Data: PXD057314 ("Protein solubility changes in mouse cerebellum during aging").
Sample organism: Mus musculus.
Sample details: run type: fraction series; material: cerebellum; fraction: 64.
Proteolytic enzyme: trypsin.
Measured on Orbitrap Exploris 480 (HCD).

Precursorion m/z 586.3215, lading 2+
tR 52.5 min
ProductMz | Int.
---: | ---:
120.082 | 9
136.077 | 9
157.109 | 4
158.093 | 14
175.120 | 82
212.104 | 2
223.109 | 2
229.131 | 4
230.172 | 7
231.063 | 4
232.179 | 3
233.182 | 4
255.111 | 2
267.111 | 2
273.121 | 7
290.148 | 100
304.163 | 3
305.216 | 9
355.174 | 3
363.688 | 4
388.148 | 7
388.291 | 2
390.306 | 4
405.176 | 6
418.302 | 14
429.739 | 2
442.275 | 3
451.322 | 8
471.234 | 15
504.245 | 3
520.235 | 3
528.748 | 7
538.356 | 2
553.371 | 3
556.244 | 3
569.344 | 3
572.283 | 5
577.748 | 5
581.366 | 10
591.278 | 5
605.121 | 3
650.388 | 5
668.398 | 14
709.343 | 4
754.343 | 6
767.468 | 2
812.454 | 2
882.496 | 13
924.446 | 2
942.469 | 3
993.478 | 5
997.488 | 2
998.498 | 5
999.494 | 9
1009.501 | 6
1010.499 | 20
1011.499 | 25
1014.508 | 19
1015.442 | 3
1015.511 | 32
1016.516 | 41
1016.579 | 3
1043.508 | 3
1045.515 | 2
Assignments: Imm-Y at 136.08 | y1-H2O at 157.11 | y1-NH3 at 158.09 | y1 at 175.12 | internal DD at 231.06 | y2-NH3 at 273.12 | y2 at 290.15 | cleaved tag at 305.22 | y3-NH3 at 388.15 | a1 at 390.31 | y3 at 405.18 | b1 at 418.30 | y4 at 504.25 | a2 at 553.37 | b2 at 581.37 | y5 at 591.28 | b3-H2O at 650.39 | b3 at 668.40 | y6 at 754.34 | b4 at 767.47 | b5 at 882.50
Best match: [+304.2071]-LYSVDDR
Est. probability: 0.99
Mods: a TMTpro tag on the N-terminus
Share of listed intensity explained: 52%
Cleavages seen: 6 of 6
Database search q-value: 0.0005
Protein: Soluble calcium-activated nucleotidase 1 (Cant1, Q8VCF1)
Protein's organism: Mus musculus
Observed mass: 1170.628 Da
Order not fixed by the main ion series: none